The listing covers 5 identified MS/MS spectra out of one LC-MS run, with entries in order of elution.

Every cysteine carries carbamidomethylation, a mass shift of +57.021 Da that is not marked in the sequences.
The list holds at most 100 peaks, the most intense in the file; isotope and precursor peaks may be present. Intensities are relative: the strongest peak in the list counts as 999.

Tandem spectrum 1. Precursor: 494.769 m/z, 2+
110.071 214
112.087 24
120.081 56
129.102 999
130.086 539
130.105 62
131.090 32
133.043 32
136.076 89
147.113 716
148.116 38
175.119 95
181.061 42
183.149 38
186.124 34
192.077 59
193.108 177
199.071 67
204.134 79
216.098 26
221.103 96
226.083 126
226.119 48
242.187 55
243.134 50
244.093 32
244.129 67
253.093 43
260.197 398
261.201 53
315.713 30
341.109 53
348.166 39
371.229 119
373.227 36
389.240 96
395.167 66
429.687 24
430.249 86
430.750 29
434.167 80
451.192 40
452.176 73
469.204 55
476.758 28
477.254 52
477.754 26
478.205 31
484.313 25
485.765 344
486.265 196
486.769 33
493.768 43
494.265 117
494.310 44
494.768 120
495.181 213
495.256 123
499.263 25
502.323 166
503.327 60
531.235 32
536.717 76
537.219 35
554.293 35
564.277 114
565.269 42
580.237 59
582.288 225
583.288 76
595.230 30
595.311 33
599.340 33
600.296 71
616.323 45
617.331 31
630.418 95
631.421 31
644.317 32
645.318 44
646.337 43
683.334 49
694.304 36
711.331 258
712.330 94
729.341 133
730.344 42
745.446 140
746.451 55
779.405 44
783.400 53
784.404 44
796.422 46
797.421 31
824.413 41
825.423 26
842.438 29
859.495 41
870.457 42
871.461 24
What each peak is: 129.102: y1-H2O | 130.086: y1-NH3 | 130.105: y1-H2O M+1 | 131.090: y1-NH3 M+1 | 147.113: y1 | 148.116: y1 M+1 | 216.098: a2 | 226.083: b2-H2O | 242.187: y2-H2O | 243.134: internal LE | 244.093: b2 | 244.129: internal DK | 260.197: y2 | 261.201: y2 M+1 | 315.713: y5++ | 341.109: b3-H2O | 371.229: y3-H2O | 373.227: y6++ | 389.240: y3 | 430.249: y7++ | 430.750: y7++ M+1 | 469.204: b4-H2O | 484.313: y4-H2O | 485.765: precursor-H2O++ | 486.265: precursor-H2O++ M+1 | 486.769: precursor-H2O++ M+2 | 494.768: precursor++ | 502.323: y4 | 503.327: y4 M+1 | 582.288: b5-H2O | 583.288: b5-H2O M+1 | 600.296: b5 | 630.418: y5 | 631.421: y5 M+1 | 711.331: b6-H2O | 712.330: b6-H2O M+1 | 729.341: b6 | 730.344: b6 M+1 | 745.446: y6 | 746.451: y6 M+1 | 824.413: b7-H2O | 825.423: b7-H2O M+1 | 859.495: y7
Likeliest peptide: ENDKLEIK
Reliability: 0.99
Runners-up: n/a

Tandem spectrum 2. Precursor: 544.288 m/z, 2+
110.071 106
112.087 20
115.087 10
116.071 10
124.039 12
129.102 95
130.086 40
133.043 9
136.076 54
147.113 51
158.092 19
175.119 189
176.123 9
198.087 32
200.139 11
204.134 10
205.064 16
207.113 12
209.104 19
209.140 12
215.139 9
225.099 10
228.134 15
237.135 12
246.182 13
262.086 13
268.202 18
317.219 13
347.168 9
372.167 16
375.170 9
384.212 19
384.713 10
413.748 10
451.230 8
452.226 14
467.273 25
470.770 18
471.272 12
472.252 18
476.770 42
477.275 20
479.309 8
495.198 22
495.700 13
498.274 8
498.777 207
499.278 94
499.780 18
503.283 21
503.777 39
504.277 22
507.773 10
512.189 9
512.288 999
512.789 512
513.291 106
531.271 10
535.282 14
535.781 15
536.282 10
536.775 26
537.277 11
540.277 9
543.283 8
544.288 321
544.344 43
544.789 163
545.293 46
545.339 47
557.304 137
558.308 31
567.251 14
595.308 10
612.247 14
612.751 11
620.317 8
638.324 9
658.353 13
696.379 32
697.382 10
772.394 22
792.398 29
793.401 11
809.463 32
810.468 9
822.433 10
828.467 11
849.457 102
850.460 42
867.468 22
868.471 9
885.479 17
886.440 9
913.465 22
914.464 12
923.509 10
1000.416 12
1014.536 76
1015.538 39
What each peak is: 112.087: imm(R-NH3) | 158.092: y1-NH3 | 175.119: y1 | 176.123: y1 M+1 | 198.087: b2-CH4SO | 262.086: b2 | 347.168: y3 | 375.170: b3 | 413.748: y7++ | 467.273: b4-CH4SO | 470.770: y8++ | 471.272: y8++ M+1 | 512.288: precursor-CH4SO++ | 512.789: precursor-CH4SO++ M+1 | 513.291: precursor-CH4SO++ M+2 | 531.271: b4 | 535.282: precursor-H2O++ | 535.781: precursor-H2O++ M+1 | 536.282: precursor-H2O++ M+2 | 540.277: y5-NH3 | 544.288: precursor++ | 544.789: precursor++ M+1 | 545.293: precursor++ M+2 | 557.304: y5 | 558.308: y5 M+1 | 696.379: y6-NH3 | 697.382: y6-NH3 M+1 | 809.463: y7-NH3 | 810.468: y7-NH3 M+1 | 849.457: b8-CH4SO | 850.460: b8-CH4SO M+1 | 913.465: b8 | 914.464: b8 M+1 | 923.509: y8-NH3
Likeliest peptide: M(+15.99)NLRPLGDR
Reliability: 0.98
Runners-up: n/a
Probably co-isolated: LVHSGGSITTSHSSCVDYNR [z=4] - 452.226: y3 | 567.251: y4 | 638.324: b7 | 1000.416: y8

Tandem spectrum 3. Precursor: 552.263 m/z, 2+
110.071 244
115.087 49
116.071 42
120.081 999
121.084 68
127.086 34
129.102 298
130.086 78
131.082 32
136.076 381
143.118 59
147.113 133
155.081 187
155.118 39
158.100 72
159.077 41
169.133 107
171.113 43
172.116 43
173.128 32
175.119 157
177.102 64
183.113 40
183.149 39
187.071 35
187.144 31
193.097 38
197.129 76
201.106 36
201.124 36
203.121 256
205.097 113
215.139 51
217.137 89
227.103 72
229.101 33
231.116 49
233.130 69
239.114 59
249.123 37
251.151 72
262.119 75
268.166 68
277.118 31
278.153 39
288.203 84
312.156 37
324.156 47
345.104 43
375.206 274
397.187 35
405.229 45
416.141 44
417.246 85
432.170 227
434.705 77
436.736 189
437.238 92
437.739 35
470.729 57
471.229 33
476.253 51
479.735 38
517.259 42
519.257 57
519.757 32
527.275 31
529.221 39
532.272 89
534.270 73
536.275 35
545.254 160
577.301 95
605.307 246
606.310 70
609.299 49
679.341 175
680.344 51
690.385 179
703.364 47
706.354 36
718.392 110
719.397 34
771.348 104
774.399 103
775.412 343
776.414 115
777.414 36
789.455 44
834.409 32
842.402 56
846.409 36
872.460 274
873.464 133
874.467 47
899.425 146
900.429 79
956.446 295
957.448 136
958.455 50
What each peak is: 120.081: imm(F) | 121.084: imm(F) M+1 | 136.076: imm(Y) | 175.119: y1 | 177.102: a2 | 205.097: b2 | 262.119: b3 | 288.203: y2 | 417.246: y3 | 532.272: y4 | 679.341: y5 | 680.344: y5 M+1 | 842.402: y6 | 899.425: y7 | 900.429: y7 M+1 | 956.446: y8 | 957.448: y8 M+1 | 958.455: y8 M+2
Likeliest peptide: FGGYFDELR
Reliability: 0.99
Runners-up: n/a

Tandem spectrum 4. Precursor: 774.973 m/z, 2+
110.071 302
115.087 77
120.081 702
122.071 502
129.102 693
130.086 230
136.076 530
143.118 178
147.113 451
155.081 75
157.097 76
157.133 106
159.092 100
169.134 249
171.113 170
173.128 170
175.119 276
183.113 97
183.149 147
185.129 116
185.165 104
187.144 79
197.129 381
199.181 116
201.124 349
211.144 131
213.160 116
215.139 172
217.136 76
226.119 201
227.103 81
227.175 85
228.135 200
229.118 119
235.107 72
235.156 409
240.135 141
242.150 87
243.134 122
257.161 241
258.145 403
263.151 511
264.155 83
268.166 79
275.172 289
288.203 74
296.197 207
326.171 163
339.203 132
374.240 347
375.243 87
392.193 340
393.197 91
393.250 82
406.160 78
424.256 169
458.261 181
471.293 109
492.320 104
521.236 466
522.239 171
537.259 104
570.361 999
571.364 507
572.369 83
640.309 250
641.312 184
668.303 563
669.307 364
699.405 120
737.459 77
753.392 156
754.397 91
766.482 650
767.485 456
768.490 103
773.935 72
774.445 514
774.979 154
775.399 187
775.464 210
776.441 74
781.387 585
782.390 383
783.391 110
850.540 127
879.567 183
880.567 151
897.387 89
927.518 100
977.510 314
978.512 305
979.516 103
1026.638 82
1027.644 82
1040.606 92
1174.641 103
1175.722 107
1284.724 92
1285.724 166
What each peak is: 129.102: y1-H2O | 130.086: y1-NH3 | 147.113: y1 | 257.161: y2-H2O | 258.145: y2-NH3 | 275.172: y2 | 374.240: y3 | 375.243: y3 M+1 | 492.320: b5-NH3 | 699.405: y6 | 737.459: b7 | 774.979: precursor++ | 850.540: b8 | 927.518: y8 | 1040.606: y9 | 1175.722: b11
Likeliest peptide: KGPILLDLPLDVQK
Reliability: 0.90
Runners-up: n/a

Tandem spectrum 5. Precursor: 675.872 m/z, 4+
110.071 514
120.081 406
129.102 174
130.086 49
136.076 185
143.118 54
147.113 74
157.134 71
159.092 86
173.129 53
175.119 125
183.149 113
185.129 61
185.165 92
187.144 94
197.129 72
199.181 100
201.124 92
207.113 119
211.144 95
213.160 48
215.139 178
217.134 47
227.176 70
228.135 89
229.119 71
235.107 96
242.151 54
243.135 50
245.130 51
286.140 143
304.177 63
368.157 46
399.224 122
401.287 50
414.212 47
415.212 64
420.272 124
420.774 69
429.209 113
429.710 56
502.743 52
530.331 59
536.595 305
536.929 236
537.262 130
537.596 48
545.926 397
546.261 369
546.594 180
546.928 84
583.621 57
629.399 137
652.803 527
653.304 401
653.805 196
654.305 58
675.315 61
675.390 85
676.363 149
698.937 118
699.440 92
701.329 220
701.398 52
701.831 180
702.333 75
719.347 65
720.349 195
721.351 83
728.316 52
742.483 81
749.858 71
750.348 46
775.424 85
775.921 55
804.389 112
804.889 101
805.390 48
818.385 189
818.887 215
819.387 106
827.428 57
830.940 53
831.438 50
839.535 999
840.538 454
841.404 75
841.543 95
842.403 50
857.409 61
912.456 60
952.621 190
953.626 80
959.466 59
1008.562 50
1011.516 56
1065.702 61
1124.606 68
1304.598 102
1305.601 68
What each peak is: 110.071: imm(H) | 120.081: imm(F) | 159.092: imm(W) | 175.119: y1 | 183.149: internal IP-CO | 185.165: internal LV-CO | 199.181: internal II-CO | 201.124: internal VE-CO | 211.144: internal IP | 213.160: internal LV | 215.139: internal EL-CO | 227.176: internal II | 229.119: internal VE | 243.135: internal EL | 304.177: internal RF | 401.287: y3 | 420.272: y7++ | 420.774: y7++ M+1 | 429.209: b7++ | 429.710: b7++ M+1 | 502.743: b8++ | 530.331: y4 | 545.926: b13+++ | 546.261: b13+++ M+1 | 546.594: b13+++ M+2 | 546.928: b13+++ M+3 | 583.621: b14+++ | 629.399: y5 | 652.803: b10++ | 653.304: b10++ M+1 | 653.805: b10++ M+2 | 654.305: b10++ M+3 | 698.937: y12++ | 699.440: y12++ M+1 | 701.329: b11++ | 701.831: b11++ M+1 | 702.333: b11++ M+2 | 720.349: b6 | 721.351: b6 M+1 | 742.483: y6 | 749.858: b12++ | 818.385: b13++ | 818.887: b13++ M+1 | 819.387: b13++ M+2 | 839.535: y7 | 840.538: y7 M+1 | 841.543: y7 M+2 | 857.409: b7 | 952.621: y8 | 953.626: y8 M+1 | 1065.702: y9 | 1304.598: b10 | 1305.601: b10 M+1
Likeliest peptide: DRFIGMHFWNPPHIIPLVELIR
Reliability: 0.99
Runners-up: n/a

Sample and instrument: The proteins had been digested by trypsin. Peptides were fragmented with HCD and the spectra were recorded on Orbitrap Exploris 480.